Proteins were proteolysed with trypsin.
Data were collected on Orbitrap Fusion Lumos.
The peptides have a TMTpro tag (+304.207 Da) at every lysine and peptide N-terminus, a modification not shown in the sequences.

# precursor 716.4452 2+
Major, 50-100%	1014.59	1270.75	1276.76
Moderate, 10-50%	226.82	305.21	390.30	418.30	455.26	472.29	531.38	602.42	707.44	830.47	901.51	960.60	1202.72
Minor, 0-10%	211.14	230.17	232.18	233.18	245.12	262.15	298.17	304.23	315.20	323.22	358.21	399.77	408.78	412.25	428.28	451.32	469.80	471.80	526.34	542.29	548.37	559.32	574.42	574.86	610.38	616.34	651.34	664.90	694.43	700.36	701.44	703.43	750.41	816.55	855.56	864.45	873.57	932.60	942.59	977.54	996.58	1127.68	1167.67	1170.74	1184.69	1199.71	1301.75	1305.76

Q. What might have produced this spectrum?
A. ILALTGSPLSR
P(correct): 0.99
Also possible: none found

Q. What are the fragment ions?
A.
m/z 1014.59: y10
m/z 418.30: b1
m/z 602.42: b3
m/z 901.51: y9
m/z 390.30: a1
m/z 531.38: b2
m/z 455.26: y4-NH3
m/z 960.60: b7
m/z 305.21: intact tag
m/z 830.47: y8
m/z 707.44: precursor-H2O++
m/z 472.29: y4
m/z 616.34: y6
m/z 942.59: b7-H2O
m/z 816.55: b5
m/z 873.57: b6
m/z 245.12: y2-NH3
m/z 932.60: a7
m/z 211.14: PL internal
m/z 559.32: y5
m/z 298.17: SPL internal
m/z 996.58: y10-H2O
m/z 700.36: y7-NH3
m/z 262.15: y2
m/z 855.56: b6-H2O
m/z 542.29: y5-NH3
m/z 1170.74: b9
m/z 574.42: a3
m/z 358.21: y3-NH3

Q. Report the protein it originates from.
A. PLD phosphodiesterase domain-containing protein (Bd1257, Q6MNJ6), residues 319 to 329.

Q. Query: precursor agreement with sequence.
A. Calc. m/z 716.4464, error -1.6 ppm.

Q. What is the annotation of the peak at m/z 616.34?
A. m/z 616.34 corresponds to y6, i.e. the last 6 residues (GSPLSR), charge 1+.